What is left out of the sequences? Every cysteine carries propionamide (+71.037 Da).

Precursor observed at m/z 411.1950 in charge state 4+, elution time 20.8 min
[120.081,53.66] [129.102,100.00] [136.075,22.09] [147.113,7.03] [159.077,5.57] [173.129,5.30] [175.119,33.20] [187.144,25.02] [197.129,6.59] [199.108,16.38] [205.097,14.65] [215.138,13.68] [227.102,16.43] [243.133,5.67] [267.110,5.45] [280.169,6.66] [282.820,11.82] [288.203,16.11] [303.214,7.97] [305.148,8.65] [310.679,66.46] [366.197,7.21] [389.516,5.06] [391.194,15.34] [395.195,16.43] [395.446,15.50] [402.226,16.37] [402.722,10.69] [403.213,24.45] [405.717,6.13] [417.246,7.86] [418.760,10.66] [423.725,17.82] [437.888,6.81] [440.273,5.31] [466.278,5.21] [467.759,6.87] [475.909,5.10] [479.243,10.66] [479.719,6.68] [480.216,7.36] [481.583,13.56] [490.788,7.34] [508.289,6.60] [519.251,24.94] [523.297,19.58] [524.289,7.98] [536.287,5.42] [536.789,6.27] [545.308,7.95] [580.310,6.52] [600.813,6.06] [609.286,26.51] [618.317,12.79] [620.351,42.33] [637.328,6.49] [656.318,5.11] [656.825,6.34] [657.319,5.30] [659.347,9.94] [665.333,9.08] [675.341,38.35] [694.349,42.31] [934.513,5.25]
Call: M[Oxidation]DFKEEPEPGYKR
Assignment confidence: very strong, 99%
Calculated monoisotopic mass: 1640.7505 Da
Explained intensity: 34%
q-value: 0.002
Observed mass: 1640.751 Da
Order taken from the database: M1-E6, P7-E8
Peak identities: immonium F 120.081 | immonium Y 136.075 | y1 175.119 | y7+++ 282.820 | y2 303.214 | y5++ 310.679 | y6-H2O++ 366.197 | p-CH4SO++++ 395.195 | p-CH4SO++++ iso1 395.446 | y7++ 423.725 | y3 466.278 | y8-H2O++ 479.243 | y4 523.297 | y5 620.351

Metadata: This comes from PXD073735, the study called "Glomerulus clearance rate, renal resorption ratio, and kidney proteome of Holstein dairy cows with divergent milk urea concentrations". The sample was prepared from Bos taurus. Experimental condition: strain: German Holstein; material: kidney cortex and medulla; medium: total mixed ration, 15% crude protein. The digesting enzyme was trypsin. Acquisition was done on Q Exactive HF.